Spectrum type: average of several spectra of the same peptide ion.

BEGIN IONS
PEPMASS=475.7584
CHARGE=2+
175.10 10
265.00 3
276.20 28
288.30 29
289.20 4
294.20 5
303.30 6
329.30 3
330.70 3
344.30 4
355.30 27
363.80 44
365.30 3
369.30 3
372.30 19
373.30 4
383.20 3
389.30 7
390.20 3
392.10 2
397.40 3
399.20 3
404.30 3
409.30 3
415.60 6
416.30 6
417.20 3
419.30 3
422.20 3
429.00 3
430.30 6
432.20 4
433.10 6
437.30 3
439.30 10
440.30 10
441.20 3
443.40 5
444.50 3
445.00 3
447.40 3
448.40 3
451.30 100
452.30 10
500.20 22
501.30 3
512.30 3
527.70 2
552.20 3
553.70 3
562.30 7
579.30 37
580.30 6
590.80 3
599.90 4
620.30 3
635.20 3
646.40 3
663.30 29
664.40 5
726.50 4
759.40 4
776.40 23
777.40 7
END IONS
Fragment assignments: [(175.10, "y1"), (288.30, "y2"), (355.30, "b3-NH3 or y5-NH3^2"), (363.80, "y5^2"), (372.30, "b3"), (373.30, "b3 13C"), (451.30, "y3"), (452.30, "y3 13C"), (500.20, "b4"), (501.30, "b4 13C"), (562.30, "y4-NH3"), (579.30, "y4"), (580.30, "y4 13C"), (663.30, "b5"), (664.40, "b5 13C"), (759.40, "b6-NH3"), (776.40, "b6"), (777.40, "b6 13C")]
Candidate peptides:
1) Q(pyro)IFQYLR	98%
Mods: cyclisation to pyroglutamate on Q1; Molecular formula: C46H67N11O11; Intensity explained: 66%; Backbone bonds with an ion: 5 of 6; From protein: Dual-action ribosomal maturation protein DarP (darP, P0A8X0); Organism: Escherichia coli; Order taken from the database: Q1-I2

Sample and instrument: In terms of species, the sample is from Escherichia coli. Fragmentation was carried out by CID. The fragment scans are low resolution (about ±0.5 m/z).